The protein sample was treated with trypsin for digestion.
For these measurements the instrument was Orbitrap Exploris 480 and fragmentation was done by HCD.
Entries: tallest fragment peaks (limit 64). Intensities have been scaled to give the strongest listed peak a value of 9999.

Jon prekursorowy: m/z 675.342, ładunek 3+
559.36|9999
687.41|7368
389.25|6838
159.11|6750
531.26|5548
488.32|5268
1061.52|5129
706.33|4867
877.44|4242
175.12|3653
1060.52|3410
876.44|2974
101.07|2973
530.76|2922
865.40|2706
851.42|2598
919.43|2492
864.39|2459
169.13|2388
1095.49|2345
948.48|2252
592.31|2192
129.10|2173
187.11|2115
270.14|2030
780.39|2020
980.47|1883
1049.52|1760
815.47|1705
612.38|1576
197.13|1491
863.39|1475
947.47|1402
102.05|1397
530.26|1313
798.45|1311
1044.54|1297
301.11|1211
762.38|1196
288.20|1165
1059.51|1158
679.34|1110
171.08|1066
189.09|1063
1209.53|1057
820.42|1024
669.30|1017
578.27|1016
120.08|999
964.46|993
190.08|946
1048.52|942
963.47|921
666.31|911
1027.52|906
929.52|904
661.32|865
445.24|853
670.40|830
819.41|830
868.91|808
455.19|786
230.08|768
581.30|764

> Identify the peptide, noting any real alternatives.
{"KSQTFSTAEDNQQAVTIR": 0.99}

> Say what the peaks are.
175.12: y1, 288.20: y2, 389.25: y3, 488.32: y4, 559.36: y5, 687.41: y6, 815.47: y7, 929.52: y8, 1044.54: y9, 445.24: b4, 592.31: b5, 679.34: b6, 780.39: b7, 851.42: b8, 980.47: b9, 1095.49: b10, 1209.53: b11, 669.30: b12^2, 868.91: b16^2, 798.45: y7-17, 1027.52: y9-17, 762.38: b7-18, 171.08: int. ST-18, 189.09: int. ST, 230.08: int. DN, 101.07: immonium Q, 102.05: immonium E, 120.08: immonium F
Likely interfering peptide: DGQTAGIGAGQMSR, charge 2, m/z 674.82; its peaks: 301.11: b3, 578.27: y5, 706.33: y7, 819.41: y8, 876.44: y9, 947.47: y10, 1048.52: y11